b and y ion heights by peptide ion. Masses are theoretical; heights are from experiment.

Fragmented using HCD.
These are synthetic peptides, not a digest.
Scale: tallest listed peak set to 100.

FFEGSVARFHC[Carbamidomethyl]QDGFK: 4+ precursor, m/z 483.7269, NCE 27
147.113   35 y1
295.144   26 b2
351.203   19 y3
466.230   24 y4
503.574   59 y13^3+
546.588   43 y14^3+
546.909   54 b14^3+
594.288   23 y5
595.611   62 y15^3+
682.830   15 y11^2+
726.346   18 y12^2+
754.857   100 y13^2+
819.378   23 y14^2+
819.860   22 b14^2+

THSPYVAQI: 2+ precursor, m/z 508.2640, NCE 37
132.102   33 y1
239.114   95 b2
260.160   9 y2
293.635   1 b5^2+
326.146   100 b3
331.198   2 y3
343.169   2 b6^2+
423.199   6 b4
586.262   84 b5
685.330   48 b6
756.367   13 b7
884.426   3 b8

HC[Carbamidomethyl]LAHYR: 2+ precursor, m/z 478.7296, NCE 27
175.119   13 y1
298.097   47 b2
338.182   5 y2
410.200   27 y6^2+
411.181   4 b3
475.241   6 y3
482.218   5 b4
546.278   22 y4
659.362   70 y5
782.340   5 b6
819.393   100 y6

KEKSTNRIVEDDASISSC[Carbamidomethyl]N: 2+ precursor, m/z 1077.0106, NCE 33
133.061   6 y1
258.145   7 b2
293.091   100 y2
380.123   26 y3
467.155   28 y4
650.846   11 b11^2+
708.360   12 b12^2+
743.878   27 b13^2+
787.394   63 b14^2+
843.936   47 b15^2+
844.464   24 b7
887.453   43 b16^2+
930.969   15 b17^2+
1010.984   20 b18^2+
1056.616   18 b9
1185.659   14 b10
1300.686   19 b11
1415.713   18 b12

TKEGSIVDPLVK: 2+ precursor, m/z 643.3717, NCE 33
147.113   12 y1
230.150   34 b2
246.181   19 y2
359.193   22 b3
359.265   2 y3
415.716   2 b8^2+
416.214   3 b4
456.318   100 y4
464.243   1 b9^2+
503.246   3 b5
571.345   12 y5
592.848   9 y11^2+
616.330   5 b6
670.413   13 y6
715.398   5 b7
783.497   7 y7
830.425   25 b8
870.529   5 y8
927.551   37 y9
1040.562   8 b10
1056.594   54 y10
1139.631   4 b11

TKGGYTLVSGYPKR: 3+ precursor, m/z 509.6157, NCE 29
175.119   10 y1
200.637   4 y3^2+
230.150   21 b2
282.169   3 y4^2+
287.171   1 b3
303.214   2 y2
304.656   2 b6^2+
310.679   6 y5^2+
344.193   1 b4
354.195   28 y6^2+
361.198   4 b7^2+
400.267   34 y3
403.730   17 y7^2+
410.732   2 b8^2+
454.248   3 b9^2+
460.272   5 y8^2+
482.759   1 b10^2+
507.256   5 b5
510.795   9 y9^2+
563.330   11 y4
592.327   4 y10^2+
608.304   20 b6
620.352   38 y5
620.838   6 y11^2+
649.349   85 y12^2+
707.383   100 y6
713.396   3 y13^2+
721.388   39 b7
806.452   33 y7
820.456   5 b8
907.488   1 b9
919.536   7 y8
964.510   3 b10
1020.584   2 y9
1127.573   1 b11

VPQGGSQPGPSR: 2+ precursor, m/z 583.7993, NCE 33
175.119   1 y1
197.128   7 b2
262.151   1 y2
325.187   2 b3
359.204   2 y3
382.208   1 b4
416.225   2 y4
439.230   1 b5
485.739   4 y10^2+
513.278   25 y5
526.262   6 b6
534.265   100 y11^2+
641.337   2 y6
654.321   2 b7
728.369   3 y7
785.390   6 y8
808.395   1 b9
842.411   35 y9
970.470   20 y10
1067.523   3 y11

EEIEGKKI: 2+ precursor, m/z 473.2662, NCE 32
132.102   17 y1
259.092   71 b2
260.197   68 y2
287.682   10 y5^2+
344.224   38 y6^2+
372.177   5 b3
388.292   11 y3
407.719   22 b7^2+
408.745   7 y7^2+
445.313   82 y4
574.356   100 y5
687.440   82 y6
814.430   29 b7
816.483   9 y7

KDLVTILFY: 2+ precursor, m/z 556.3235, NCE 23
182.081   55 y1
244.129   1 b2
329.150   58 y2
335.710   1 b6^2+
357.213   2 b3
392.252   16 b7^2+
442.234   8 y3
456.282   10 b4
465.787   9 b8^2+
555.318   2 y4
557.329   4 b5
656.365   4 y5
670.413   25 b6
783.497   100 b7
930.566   71 b8

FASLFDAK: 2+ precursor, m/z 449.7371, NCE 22
147.113   3 y1
218.150   11 y2
219.113   45 b2
297.168   1 y5^2+
306.145   6 b3
333.177   3 y3
340.684   1 y6^2+
376.203   1 y7^2+
480.245   14 y4
566.297   1 b5
593.329   10 y5
680.361   100 y6
751.398   26 y7

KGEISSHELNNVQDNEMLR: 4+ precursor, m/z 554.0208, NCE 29
175.119   29 y1
258.145   3 b5^2+
288.203   10 y2
419.243   11 y3
428.250   3 b4
434.712   7 b8^2+
491.254   9 b9^2+
502.745   2 y8^2+
548.286   60 y4
602.314   3 b6
605.297   100 b11^2+
654.831   16 b12^2+
662.329   16 y5
777.356   30 y6
905.415   23 y7

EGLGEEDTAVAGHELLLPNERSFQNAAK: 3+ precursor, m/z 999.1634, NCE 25
147.113   6 y1
187.071   29 b2
218.150   6 y2
300.155   4 b3
357.177   4 b4
486.219   9 b5
615.262   7 b6
631.318   45 y11^2+
687.860   14 y12^2+
730.289   7 b7
744.402   6 y13^2+
800.944   15 y14^2+
865.465   7 y15^2+
902.374   7 b9
933.995   13 y16^2+
962.505   59 y17^2+
998.024   100 y18^2+
1001.442   9 b10
1047.558   58 y19^2+
1083.077   35 y20^2+
1133.601   34 y21^2+
1191.114   39 y22^2+
1255.635   40 y23^2+
1261.628   27 y11
1348.667   30 y25^2+
1487.797   6 y13

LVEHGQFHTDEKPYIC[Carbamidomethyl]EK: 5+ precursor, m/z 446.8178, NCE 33
147.113   40 y1
213.160   9 b2
240.134   37 b4^2+
276.155   12 y2
405.197   62 y6^2+
436.186   64 y3
473.891   7 y11^3+
522.913   4 y12^3+
525.262   9 b9^2+
533.766   10 y8^2+
549.270   51 y4
561.271   4 b14^3+
584.607   13 y14^3+
591.279   13 y9^2+
630.293   40 y15^3+
641.803   23 y10^2+
673.307   6 y16^3+
710.332   8 y11^2+
712.333   42 y5
783.867   6 y12^2+
809.386   100 y6
876.406   9 y14^2+
937.481   4 y7
1066.524   4 y8
1282.598   4 y10

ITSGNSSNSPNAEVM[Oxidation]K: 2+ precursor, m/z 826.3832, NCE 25
147.113   15 y1
215.139   17 b2
294.148   39 y2
359.193   3 b4
393.217   38 y3
473.235   19 b5
522.259   31 y4
560.267   15 b6
590.269   2 y11^2+
593.296   13 y5
647.291   9 y12^2+
647.299   9 b7
675.801   14 y13^2+
707.339   4 y6
719.317   99 y14^2+
761.342   26 b8
769.841   44 y15^2+
804.392   100 y7
848.374   29 b9
891.424   57 y8
1005.467   39 y9
1059.470   6 b11
1092.499   44 y10
1130.507   9 b12
1179.531   34 y11
1259.550   12 b13
1293.574   9 y12
1350.595   10 y13
1358.618   9 b14
1437.627   13 y14
1505.654   3 b15
1538.675   1 y15